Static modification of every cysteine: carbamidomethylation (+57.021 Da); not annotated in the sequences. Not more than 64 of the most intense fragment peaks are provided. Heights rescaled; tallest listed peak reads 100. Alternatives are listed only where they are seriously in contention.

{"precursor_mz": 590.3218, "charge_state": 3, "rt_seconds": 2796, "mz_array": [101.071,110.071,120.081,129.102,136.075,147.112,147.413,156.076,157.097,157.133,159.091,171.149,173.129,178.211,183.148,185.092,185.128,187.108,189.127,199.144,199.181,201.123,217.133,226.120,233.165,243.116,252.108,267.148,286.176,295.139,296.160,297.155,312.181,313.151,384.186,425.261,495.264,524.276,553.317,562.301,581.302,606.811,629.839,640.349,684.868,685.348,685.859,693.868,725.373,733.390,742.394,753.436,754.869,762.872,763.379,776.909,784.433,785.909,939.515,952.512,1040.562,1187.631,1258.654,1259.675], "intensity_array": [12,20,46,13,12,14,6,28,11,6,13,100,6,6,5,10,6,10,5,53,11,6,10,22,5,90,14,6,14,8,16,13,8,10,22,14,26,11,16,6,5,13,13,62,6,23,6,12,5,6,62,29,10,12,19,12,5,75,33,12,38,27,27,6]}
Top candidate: VVSPQAFTWLSQLRH
ID confidence: 99%
Alternatives: nothing close
Modifications: none; Chemical formula: C82H125N23O21; Backbone bonds with an ion: 13 of 14; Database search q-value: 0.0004
Marked peaks: 171.149 (a2) | 785.909 (y13++) | 640.349 (y5) | 742.394 (y12++) | 199.144 (b2) | 120.081 (Imm-F) | 1040.562 (y8) | 939.515 (y7) | 753.436 (y6) | 156.076 (y1) | 1187.631 (y9) | 495.264 (y12+++) | 685.348 (y11-NH3++) | 384.186 (internal SPQA) | 226.120 (internal PQ) | 110.071 (Imm-H) | 553.317 (y4) | 425.261 (y3) | 286.176 (b3) | 629.839 (y10++) | 297.155 (internal PQA) | 159.091 (Imm-W) | 101.071 (Imm-Q) | 693.868 (y11++) | 776.909 (y13-H2O++) | 157.097 (internal SP-CO) | 524.276 (y13+++) | 187.108 (internal VS) | 313.151 (internal SPQ) | 185.092 (internal SP) | 295.139 (internal SPQ-H2O) | 312.181 (y2) | 173.129 (internal LS-CO) | 201.123 (internal LS) | 733.390 (y12-H2O++) | 685.859 (y11-NH3++ M+1)

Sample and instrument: MS/MS on Orbitrap Fusion ETD, fragmentation by HCD. Source: synthetic peptides.